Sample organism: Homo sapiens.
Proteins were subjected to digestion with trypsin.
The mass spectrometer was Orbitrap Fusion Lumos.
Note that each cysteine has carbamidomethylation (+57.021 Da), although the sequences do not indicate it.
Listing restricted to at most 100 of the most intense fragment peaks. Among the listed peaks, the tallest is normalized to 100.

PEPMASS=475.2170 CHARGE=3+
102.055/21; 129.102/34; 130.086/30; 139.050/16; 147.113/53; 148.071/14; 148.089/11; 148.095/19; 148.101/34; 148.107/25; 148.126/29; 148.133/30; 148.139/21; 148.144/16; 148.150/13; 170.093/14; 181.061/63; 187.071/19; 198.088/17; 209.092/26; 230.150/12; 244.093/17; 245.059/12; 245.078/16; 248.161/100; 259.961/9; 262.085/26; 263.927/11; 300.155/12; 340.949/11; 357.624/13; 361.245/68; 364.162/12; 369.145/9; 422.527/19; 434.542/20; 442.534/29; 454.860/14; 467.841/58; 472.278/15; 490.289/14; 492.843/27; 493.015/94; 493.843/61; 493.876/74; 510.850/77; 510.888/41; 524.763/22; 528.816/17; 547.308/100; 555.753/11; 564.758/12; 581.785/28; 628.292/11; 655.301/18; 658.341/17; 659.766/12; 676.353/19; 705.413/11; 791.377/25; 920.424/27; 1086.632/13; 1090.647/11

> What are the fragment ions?
mz,ion
147.113,y1 +K
248.161,y2 +T
361.245,y3 +I
490.289,y4 +E
547.308,y5 +G
676.353,y6 +E
791.377,y7 +D
920.424,y8 +E
524.763,y9^2 +K
581.785,y10^2 +N
655.301,y11^2 +M(+15.99)
262.085,b2 +NM(+15.99)
129.102,y1-18
130.086,y1-17
230.150,y2-18
472.278,y4-18
658.341,y6-18
198.088,b2-64
245.059,b2-17
300.155,internal-GEI
102.055,immonium E

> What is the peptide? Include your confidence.
NM(+15.99)NKEDEGEITK
Confidence: 99%

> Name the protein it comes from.
Tenascin (TNC, P24821), residues 748 to 759.

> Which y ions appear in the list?
y1, y2, y3, y4, y5, y6, y7, y8, y9, y10 and y11.